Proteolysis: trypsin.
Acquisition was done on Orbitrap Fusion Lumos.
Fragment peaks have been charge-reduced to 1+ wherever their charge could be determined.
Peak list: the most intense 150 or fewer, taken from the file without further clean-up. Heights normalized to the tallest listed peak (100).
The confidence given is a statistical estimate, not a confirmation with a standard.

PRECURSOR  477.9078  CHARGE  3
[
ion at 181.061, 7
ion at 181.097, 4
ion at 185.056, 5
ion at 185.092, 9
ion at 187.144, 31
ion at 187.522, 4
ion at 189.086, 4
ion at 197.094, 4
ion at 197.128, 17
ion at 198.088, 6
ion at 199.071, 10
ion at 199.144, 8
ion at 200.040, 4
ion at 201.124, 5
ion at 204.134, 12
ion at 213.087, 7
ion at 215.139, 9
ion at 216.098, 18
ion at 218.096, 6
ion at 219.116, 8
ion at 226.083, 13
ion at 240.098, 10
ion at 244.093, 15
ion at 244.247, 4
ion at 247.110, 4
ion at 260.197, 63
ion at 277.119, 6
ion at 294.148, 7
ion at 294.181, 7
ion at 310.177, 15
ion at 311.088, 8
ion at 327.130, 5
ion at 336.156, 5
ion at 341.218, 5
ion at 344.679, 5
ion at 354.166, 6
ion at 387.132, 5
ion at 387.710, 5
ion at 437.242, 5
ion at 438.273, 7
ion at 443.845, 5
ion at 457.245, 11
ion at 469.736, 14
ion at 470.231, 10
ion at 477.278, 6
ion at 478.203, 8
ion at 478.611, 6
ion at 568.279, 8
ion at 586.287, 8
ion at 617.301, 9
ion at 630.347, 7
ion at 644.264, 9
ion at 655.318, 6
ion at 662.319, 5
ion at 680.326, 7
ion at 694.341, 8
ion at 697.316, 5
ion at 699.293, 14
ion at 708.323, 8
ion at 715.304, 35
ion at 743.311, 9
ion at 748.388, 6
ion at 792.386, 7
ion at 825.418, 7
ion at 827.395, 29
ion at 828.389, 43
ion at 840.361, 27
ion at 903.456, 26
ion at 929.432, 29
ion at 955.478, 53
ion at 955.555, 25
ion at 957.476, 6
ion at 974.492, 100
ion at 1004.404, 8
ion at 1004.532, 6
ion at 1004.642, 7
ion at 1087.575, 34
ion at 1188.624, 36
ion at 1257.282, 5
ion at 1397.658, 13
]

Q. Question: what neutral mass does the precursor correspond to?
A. M = (m/z − 1.00728) × 3 = 1430.702 Da.

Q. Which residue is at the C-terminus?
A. K (lysine).

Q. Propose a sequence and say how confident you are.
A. NETIAENREDLK (0.99)

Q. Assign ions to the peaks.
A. 216.098 = a2; 226.083 = b2-18; 244.093 = b2; 260.197 = y2; 327.130 = b3-18; 387.710 = y6^2; 903.456 = y7; 974.492 = y8; 1087.575 = y9; 1188.624 = y10

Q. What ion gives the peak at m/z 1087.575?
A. m/z 1087.575 is labelled y9, which refers to the last 9 residues (IAENREDLK), charge 1+.